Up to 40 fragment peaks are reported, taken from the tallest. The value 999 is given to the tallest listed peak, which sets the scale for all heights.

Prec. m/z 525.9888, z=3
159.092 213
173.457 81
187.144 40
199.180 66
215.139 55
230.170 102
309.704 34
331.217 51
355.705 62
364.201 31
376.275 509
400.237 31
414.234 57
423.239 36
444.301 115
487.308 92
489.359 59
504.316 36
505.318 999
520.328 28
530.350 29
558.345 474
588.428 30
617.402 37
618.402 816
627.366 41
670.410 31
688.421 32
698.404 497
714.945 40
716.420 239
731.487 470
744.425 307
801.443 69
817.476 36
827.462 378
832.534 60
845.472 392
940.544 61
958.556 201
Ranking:
#1 (+229.16)-TINWTLLEK(+229.16) | very strong
PTMs: a TMT 6/10/11-plex tag on the N-terminus and a TMT 6/10/11-plex tag on K9 | Theoretical neutral mass: 1574.9438 Da | Precursor mass error: +0.5 ppm | Bonds covered: 8 of 8 | Source protein: Protein kinase C delta type (PRKCD, Q05655) | Residues: 605-613 | Taxon: Homo sapiens | Precursor neutral mass: 1574.945 Da | Stretches of unproven order: none
Peak assignments:
159.092 213 imm W
173.457 81 unassigned
187.144 40 int(TL-28)
199.180 66 unassigned
215.139 55 int(TL)
230.170 102 tag ion
309.704 34 y3^2
331.217 51 b1
355.705 62 unassigned
364.201 31 unassigned
376.275 509 y1
400.237 31 unassigned
414.234 57 unassigned
423.239 36 unassigned
444.301 115 b2
487.308 92 y2-18
489.359 59 unassigned
504.316 36 unassigned
505.318 999 y2
520.328 28 unassigned
530.350 29 a3
558.345 474 b3
588.428 30 unassigned
617.402 37 unassigned
618.402 816 y3
627.366 41 unassigned
670.410 31 unassigned
688.421 32 unassigned
698.404 497 unassigned
714.945 40 unassigned
716.420 239 unassigned
731.487 470 y4
744.425 307 b4
801.443 69 unassigned
817.476 36 a5
827.462 378 b5-18
832.534 60 y5
845.472 392 b5
940.544 61 b6-18
958.556 201 b6

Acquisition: Species sampled: Homo sapiens. Recorded for this sample: material: sperm from semen; clinical group: normal. Proteolysis: trypsin. MS instrument: Orbitrap Fusion | fragmentation: HCD.